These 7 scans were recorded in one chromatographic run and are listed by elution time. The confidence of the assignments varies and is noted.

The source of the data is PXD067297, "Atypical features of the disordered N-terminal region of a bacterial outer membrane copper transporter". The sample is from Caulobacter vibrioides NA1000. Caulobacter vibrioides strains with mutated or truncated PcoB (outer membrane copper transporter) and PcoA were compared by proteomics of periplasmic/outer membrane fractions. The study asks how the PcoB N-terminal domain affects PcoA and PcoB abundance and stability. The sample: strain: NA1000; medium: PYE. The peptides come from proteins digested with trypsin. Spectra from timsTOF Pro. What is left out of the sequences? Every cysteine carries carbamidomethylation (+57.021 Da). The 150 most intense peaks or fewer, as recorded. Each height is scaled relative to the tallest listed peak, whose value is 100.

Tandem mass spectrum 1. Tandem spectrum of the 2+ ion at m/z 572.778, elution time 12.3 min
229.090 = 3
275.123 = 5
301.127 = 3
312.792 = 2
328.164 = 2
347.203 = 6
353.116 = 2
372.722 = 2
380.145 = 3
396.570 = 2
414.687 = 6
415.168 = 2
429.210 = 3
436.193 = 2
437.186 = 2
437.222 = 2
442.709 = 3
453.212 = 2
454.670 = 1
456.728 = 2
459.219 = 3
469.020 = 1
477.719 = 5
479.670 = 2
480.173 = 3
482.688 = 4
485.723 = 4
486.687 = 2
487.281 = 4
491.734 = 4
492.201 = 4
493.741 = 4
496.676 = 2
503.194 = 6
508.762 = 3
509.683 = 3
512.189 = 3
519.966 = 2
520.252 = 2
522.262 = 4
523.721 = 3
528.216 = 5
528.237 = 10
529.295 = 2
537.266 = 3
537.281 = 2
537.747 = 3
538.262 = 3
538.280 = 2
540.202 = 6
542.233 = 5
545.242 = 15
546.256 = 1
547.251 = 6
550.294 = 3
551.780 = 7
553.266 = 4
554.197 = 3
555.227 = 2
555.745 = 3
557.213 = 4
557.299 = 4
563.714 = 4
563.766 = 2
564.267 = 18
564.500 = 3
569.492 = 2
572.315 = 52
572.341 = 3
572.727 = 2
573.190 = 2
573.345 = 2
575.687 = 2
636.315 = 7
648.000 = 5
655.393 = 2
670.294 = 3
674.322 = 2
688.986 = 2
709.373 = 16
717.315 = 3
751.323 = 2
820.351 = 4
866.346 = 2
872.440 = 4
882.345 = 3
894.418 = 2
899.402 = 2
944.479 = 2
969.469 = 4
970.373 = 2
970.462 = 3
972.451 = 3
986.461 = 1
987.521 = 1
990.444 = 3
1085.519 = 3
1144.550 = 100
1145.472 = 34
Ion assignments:
precursor: 1144.550
precursor-NH3²⁺: 564.267
y6: 709.373
y3: 347.203
y8²⁺: 493.741
y7: 872.440
y9²⁺: 522.262
b9²⁺: 485.723
b6: 670.294
precursor-H2O²⁺: 563.766
b5-H2O: 555.227
b8: 899.402
Peptide: TGNYHPQTAR, probability 95%
Monoisotopic mass: 1143.5421 Da
Explained intensity: 32%
Bond coverage: 8 of 9
Source protein: Polyphosphate kinase (ppk1, A0A0H3C7E3)
Species: Caulobacter vibrioides
Measured neutral mass: 1143.541 Da
Peptide ends: one end was not made by the enzyme

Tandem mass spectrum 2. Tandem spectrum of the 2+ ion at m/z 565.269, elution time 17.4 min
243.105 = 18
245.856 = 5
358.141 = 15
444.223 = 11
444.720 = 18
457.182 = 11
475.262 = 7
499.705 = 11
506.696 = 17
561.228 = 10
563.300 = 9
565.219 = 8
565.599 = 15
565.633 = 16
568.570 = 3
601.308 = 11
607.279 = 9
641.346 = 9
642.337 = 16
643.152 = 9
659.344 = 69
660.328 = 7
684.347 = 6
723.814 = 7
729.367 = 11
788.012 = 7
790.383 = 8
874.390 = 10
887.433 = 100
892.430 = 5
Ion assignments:
y8: 887.433
y6: 659.344
b3: 243.105
y8²⁺: 444.223
y6-H2O: 641.346
y7: 790.383
y4: 475.262
Peptide: NGAPMPSAQTR, probability 80%
Measured neutral mass: 1128.523 Da

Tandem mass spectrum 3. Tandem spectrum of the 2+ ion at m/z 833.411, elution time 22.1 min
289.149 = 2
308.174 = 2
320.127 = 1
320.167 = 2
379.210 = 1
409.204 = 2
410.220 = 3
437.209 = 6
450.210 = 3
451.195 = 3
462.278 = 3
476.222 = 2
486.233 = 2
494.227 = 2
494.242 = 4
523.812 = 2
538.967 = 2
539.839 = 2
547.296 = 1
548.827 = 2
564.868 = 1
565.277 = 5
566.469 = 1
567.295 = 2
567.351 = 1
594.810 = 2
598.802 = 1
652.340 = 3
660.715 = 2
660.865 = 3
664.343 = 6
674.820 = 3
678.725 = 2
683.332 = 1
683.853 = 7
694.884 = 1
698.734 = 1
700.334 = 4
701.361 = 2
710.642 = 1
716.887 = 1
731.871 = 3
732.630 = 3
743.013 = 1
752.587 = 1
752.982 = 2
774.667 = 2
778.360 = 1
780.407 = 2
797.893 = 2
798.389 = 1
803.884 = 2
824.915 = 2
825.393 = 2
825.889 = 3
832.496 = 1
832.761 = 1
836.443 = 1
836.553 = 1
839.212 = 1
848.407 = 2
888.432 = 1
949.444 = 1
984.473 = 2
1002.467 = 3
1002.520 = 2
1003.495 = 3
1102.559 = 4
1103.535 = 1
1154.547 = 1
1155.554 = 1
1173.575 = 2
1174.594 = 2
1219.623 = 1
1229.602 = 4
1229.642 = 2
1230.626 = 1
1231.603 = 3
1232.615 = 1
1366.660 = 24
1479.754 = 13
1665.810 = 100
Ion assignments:
precursor: 1665.810
y13: 1366.660
y14: 1479.754
b4: 437.209
b7: 664.343
b6: 565.277
b5: 494.242
y12: 1229.602
y13-H2O²⁺: 674.820
y9: 1002.467
y4: 450.210
y14-NH3²⁺: 731.871
y15²⁺: 797.893
b5-H2O: 476.222
y9-H2O: 984.473
y8: 888.432
y11-NH3: 1155.554
int IHGA: 379.210
b10-NH3: 949.444
y6-NH3: 683.332
y15²⁺+i: 798.389
b11: 1103.535
Peptide: ADIHGAVNSTHLMGSR, probability 99%
Monoisotopic mass: 1664.8053 Da
Explained intensity: 62%
Bond coverage: 10 of 15
Source protein: Succinyl-CoA:coenzyme A transferase (CCNA_03840, A0A0H3CG62)
Species: Caulobacter vibrioides
Measured neutral mass: 1664.807 Da
Peptide ends: one end was not made by the enzyme

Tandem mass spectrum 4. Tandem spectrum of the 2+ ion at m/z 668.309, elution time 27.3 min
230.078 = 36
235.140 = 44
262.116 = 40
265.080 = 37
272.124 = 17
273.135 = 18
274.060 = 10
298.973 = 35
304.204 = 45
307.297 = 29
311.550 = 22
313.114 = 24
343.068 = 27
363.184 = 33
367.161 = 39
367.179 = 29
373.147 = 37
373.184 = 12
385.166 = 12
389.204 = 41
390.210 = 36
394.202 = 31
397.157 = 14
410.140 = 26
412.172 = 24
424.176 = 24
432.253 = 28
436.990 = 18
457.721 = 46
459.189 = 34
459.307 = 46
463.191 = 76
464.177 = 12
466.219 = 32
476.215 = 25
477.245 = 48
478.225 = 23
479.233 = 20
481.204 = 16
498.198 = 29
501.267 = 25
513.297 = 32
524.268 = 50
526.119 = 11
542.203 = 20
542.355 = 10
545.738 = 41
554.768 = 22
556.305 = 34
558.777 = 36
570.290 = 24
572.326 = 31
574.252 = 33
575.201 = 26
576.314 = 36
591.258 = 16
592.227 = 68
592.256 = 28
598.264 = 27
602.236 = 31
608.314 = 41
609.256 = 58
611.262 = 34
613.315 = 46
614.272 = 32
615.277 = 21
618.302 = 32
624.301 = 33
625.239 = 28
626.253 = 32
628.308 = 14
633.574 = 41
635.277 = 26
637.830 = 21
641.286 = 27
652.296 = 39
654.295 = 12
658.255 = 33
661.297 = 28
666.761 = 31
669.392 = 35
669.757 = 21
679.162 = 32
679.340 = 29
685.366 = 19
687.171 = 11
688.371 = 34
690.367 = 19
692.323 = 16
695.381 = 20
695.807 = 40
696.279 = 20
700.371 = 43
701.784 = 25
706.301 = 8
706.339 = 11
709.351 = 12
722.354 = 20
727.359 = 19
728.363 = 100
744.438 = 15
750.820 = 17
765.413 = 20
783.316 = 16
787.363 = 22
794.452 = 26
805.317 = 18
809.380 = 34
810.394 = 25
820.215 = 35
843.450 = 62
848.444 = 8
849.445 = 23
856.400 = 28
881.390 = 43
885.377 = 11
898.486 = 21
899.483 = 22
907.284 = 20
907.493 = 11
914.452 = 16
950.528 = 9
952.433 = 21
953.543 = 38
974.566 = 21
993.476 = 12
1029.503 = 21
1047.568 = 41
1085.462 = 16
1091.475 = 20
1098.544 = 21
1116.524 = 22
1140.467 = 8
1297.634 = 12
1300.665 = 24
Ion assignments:
y5-H2O: 463.191
y6-NH3: 592.227
y6: 609.256
y3: 367.161
y8: 809.380
b6: 614.272
y4: 424.176
b11: 1116.524
b6+i: 615.277
b10-NH3: 952.433
y7: 722.354
y11-NH3: 1091.475
b7: 727.359
y6-H2O: 591.258
y5: 481.204
y5-NH3: 464.177
b7-H2O: 709.351
y10: 993.476
Peptide: LNDPSSIQGGFNS, probability 70%
Measured neutral mass: 1334.603 Da

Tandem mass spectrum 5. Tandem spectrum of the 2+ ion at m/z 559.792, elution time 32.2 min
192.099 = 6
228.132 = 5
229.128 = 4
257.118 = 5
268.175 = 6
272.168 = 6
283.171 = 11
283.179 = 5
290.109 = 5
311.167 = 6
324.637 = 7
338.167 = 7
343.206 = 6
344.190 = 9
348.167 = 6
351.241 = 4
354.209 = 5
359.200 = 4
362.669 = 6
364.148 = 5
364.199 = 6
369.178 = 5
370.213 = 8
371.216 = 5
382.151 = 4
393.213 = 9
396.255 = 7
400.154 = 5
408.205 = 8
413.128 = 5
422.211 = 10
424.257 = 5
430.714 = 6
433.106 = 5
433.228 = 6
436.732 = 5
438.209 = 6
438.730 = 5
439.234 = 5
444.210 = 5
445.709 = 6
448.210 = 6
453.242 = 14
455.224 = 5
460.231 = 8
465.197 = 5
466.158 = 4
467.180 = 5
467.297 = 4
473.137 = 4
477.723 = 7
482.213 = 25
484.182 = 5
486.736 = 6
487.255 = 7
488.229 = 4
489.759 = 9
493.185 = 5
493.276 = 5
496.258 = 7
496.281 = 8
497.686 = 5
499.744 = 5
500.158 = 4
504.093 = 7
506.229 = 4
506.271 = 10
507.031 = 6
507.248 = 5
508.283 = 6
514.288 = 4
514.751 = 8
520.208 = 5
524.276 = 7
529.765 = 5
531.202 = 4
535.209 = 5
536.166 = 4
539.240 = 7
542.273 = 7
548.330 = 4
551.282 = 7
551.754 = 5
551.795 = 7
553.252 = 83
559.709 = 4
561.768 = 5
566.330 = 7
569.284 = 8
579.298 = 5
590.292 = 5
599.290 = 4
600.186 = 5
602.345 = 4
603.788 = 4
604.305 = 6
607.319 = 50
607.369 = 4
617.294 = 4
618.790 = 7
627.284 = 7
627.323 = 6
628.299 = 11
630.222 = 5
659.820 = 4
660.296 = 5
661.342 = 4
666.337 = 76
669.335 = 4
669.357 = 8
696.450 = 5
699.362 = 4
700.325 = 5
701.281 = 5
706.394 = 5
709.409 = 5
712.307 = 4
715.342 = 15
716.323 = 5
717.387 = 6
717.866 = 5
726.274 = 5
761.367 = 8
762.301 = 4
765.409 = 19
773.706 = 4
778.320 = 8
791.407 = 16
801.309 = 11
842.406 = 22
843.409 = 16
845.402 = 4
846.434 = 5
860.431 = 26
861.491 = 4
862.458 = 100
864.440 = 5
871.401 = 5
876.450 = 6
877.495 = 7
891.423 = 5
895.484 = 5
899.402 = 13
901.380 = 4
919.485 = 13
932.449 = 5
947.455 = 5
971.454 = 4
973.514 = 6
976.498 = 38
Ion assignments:
y7: 862.458
y4: 553.252
y5: 666.337
y9: 976.498
y3: 482.213
y6: 765.409
b6: 453.242
y8: 919.485
precursor-NH3²⁺: 551.282
b7: 566.330
y10²⁺: 524.276
y3-NH3: 465.197
Peptide: AAGGPVLAFCR, probability 99%
Monoisotopic mass: 1117.5702 Da
Explained intensity: 31%
Bond coverage: 8 of 10
Source protein: Phosphatase (CCNA_00973, A0A0H3C6T6)
Species: Caulobacter vibrioides
Measured neutral mass: 1117.569 Da
Peptide ends: one end was not made by the enzyme

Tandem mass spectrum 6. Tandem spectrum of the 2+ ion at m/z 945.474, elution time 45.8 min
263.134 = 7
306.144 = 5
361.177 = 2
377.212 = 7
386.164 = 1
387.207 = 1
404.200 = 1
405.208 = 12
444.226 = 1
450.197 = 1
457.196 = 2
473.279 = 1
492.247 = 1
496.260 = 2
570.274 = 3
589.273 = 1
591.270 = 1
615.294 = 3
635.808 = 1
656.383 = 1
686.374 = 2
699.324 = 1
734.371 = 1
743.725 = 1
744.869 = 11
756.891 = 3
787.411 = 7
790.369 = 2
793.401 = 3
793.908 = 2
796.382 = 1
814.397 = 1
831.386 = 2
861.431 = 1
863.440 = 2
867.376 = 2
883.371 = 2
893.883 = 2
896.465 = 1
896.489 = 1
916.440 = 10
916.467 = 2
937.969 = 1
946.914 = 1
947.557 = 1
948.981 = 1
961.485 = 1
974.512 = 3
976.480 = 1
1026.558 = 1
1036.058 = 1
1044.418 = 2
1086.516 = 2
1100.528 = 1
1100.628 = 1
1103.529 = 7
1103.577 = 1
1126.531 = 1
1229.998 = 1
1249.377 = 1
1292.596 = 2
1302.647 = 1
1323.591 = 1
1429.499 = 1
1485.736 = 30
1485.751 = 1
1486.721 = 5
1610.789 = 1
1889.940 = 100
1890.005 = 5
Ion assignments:
precursor: 1889.940
y15: 1485.736
b4: 405.208
y8: 916.440
y2: 263.134
b12: 1103.529
y7: 787.411
b3: 306.144
b11: 974.512
b16²⁺: 756.891
b9: 790.369
b17²⁺: 814.397
y15-H2O²⁺: 734.371
b4-H2O: 387.207
b17-NH3: 1610.789
int PSGSG: 386.164
Peptide: TGFVPSGSGAIEPGRVDPF, probability 80%
Measured neutral mass: 1888.933 Da

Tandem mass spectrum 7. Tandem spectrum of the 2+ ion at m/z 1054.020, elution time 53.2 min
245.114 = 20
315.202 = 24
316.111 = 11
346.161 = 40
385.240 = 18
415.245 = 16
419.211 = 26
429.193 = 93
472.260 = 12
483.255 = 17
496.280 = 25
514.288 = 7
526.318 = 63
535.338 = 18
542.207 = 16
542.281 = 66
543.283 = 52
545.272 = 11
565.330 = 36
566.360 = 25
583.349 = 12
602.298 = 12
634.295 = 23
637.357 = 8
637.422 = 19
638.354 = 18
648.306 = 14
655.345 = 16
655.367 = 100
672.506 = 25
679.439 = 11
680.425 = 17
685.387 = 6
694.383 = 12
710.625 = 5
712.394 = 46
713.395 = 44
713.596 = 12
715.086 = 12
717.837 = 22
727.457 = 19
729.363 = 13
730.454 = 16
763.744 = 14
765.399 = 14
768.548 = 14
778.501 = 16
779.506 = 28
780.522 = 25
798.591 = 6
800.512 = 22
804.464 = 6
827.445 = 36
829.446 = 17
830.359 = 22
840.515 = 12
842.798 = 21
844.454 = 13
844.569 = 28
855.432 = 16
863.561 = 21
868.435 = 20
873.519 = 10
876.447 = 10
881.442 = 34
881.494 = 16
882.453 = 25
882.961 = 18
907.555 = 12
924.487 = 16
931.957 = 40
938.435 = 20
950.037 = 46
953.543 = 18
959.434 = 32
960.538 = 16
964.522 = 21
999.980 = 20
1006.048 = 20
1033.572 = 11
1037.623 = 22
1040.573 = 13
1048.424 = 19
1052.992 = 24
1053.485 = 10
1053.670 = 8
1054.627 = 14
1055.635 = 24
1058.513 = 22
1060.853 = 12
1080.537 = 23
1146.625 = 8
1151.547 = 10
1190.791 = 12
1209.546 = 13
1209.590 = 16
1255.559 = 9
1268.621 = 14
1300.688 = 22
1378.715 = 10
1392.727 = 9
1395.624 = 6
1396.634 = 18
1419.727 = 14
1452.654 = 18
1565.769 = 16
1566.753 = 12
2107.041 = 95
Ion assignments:
b6: 655.367
precursor: 2107.041
b4: 429.193
b5: 542.281
b7: 712.394
b18²⁺: 931.957
y3: 346.161
b17²⁺: 881.442
y14-H2O²⁺: 717.837
y2: 245.114
y14: 1452.654
y15: 1565.769
b7-H2O: 694.383
b3: 316.111
y11: 1151.547
b6-H2O: 637.357
a5: 514.288
y13: 1395.624
Peptide: EADLILGPFADTHGPNLTPE, probability 80%
Measured neutral mass: 2106.025 Da